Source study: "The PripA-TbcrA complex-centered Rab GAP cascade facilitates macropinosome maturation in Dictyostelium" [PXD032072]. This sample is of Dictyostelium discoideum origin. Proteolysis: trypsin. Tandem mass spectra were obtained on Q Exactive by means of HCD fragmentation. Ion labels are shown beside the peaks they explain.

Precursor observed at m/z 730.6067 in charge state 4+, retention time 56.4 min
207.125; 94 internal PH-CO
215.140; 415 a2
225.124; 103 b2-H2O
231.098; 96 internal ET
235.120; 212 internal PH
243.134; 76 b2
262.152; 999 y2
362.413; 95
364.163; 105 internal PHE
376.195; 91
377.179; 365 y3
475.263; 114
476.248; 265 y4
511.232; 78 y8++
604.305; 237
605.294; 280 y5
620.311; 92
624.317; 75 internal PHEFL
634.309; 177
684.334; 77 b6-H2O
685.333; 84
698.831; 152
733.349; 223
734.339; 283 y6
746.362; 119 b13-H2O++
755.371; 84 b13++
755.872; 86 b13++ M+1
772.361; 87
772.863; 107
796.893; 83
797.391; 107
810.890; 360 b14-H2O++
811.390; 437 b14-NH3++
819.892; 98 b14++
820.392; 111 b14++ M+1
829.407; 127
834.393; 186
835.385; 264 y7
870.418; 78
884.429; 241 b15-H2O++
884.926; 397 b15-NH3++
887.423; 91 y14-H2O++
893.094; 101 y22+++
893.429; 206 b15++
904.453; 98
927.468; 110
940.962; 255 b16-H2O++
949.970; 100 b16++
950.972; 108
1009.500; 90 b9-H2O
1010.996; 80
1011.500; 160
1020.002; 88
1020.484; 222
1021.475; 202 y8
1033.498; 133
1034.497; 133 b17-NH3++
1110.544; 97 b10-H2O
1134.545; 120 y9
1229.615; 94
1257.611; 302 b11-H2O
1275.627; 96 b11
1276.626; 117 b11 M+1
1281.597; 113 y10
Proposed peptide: ELESSRPVETFPHEFLWTEEVN(+0.98)SR
Match confidence: 98%
Alternative assignments: none close
Elemental formula: C130H191N33O44
Monoisotopic mass: 2918.3723 Da
Precursor mass error: +8.7 ppm
Bonds covered: 12 of 23
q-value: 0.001
Organism: Dictyostelium discoideum
Neutral mass: 2918.398 Da